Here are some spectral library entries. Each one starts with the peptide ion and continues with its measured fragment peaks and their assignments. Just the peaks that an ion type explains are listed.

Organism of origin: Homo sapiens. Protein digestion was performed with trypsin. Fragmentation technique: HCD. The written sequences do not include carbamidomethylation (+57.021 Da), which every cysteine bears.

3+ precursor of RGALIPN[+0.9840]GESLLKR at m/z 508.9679
101.071 = 9 [internal-GA-CO]
102.055 = 11 [immonium E]
129.066 = 16 [internal-GA]
173.128 = 11 [internal-SL-CO]
175.119 = 42 [y1]
201.122 = 5 [internal-SL]
213.086 = 15 [internal-PN[+0.9840]]
242.150 = 5 [internal-GAL]
270.106 = 5 [internal-PN[+0.9840]G]
285.166 = 5 [b3]
303.213 = 9 [y2]
308.710 = 12 [y5^2+]
326.170 = 4 [internal-IPN[+0.9840]]
370.255 = 22 [a4]
398.250 = 100 [b4]
399.151 = 10 [internal-PN[+0.9840]GE]
401.740 = 15 [y7^2+]
416.296 = 13 [y3]
459.253 = 11 [y8^2+]
483.339 = 76 [a5]
498.776 = 17 [y9-H2O^2+]
511.334 = 95 [b5]
529.383 = 8 [y4]
616.414 = 31 [y5]
723.407 = 5 [b7]
780.434 = 4 [b8]
802.477 = 29 [y7]
917.503 = 59 [y8]
1014.555 = 41 [y9]
Confidence in the match: 99%

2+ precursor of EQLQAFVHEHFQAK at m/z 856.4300
129.103 = 4 [y1-H2O]
218.150 = 11 [y2]
240.098 = 22 [b2-H2O]
241.082 = 4 [b2-NH3]
242.150 = 15 [internal-QL]
258.109 = 20 [b2]
313.187 = 4 [internal-LQA]
328.199 = 8 [y3-H2O]
329.183 = 7 [y3-NH3]
346.209 = 13 [y3]
347.172 = 4 [internal-QAF]
353.182 = 27 [b3-H2O]
370.211 = 5 [internal-QLQ]
371.192 = 7 [b3]
481.241 = 13 [b4-H2O]
493.277 = 27 [y4]
499.251 = 5 [b4]
552.279 = 27 [b5-H2O]
570.289 = 7 [b5]
630.336 = 29 [y5]
662.828 = 6 [y11-NH3^2+]
671.343 = 6 [y11^2+]
699.349 = 8 [b6-H2O]
700.336 = 4 [b6-NH3]
717.358 = 7 [b6]
727.880 = 17 [y12^2+]
738.856 = 10 [b12-H2O^2+]
741.371 = 3 [y6-H2O]
747.861 = 9 [b12^2+]
759.380 = 20 [y6]
774.379 = 5 [b13-H2O^2+]
774.877 = 9 [b13-H2O^2+ isotope]
783.383 = 16 [b13^2+]
799.399 = 4 [b7-NH3]
816.425 = 7 [b7]
847.427 = 100 [p-H2O^2+]
878.433 = 4 [y7-H2O]
896.438 = 57 [y7]
935.480 = 4 [b8-H2O]
953.487 = 8 [b8]
995.507 = 26 [y8]
1064.510 = 4 [b9-H2O]
1082.528 = 10 [b9]
1142.576 = 34 [y9]
1202.567 = 3 [b10-NH3]
1213.612 = 29 [y10]
1219.589 = 7 [b10]
1324.641 = 5 [y11-NH3]
1341.676 = 8 [y11]
1366.653 = 6 [b11]
1454.767 = 5 [y12]
Confidence in the match: 99%

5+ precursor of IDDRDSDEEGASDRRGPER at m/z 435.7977
102.055 = 23 [immonium E]
112.087 = 4 [immonium R-NH3]
175.119 = 17 [y1]
201.124 = 5 [a2]
229.117 = 5 [b2]
257.484 = 100 [y6^3+]
307.671 = 4 [y5^2+]
367.523 = 33 [y10^3+]
377.209 = 7 [y6-NH3^2+]
385.722 = 10 [y6^2+]
387.163 = 5 [internal-DDR]
410.537 = 22 [y11^3+]
453.551 = 21 [y12^3+]
458.234 = 6 [y4]
474.193 = 5 [internal-DRDS]
478.239 = 9 [y8-NH3^2+]
483.214 = 7 [b4-NH3]
502.189 = 5 [internal-DDRD]
513.759 = 6 [y9-NH3^2+]
520.903 = 7 [y14^3+]
541.776 = 9 [y10-H2O^2+]
542.270 = 23 [y10-NH3^2+]
550.781 = 8 [y10^2+]
559.249 = 7 [y15^3+]
559.581 = 8 [y15^3+ isotope]
606.791 = 5 [y11-NH3^2+]
607.295 = 6 [y11-NH3^2+ isotope]
615.298 = 4 [y11^2+]
Confidence in the match: 99%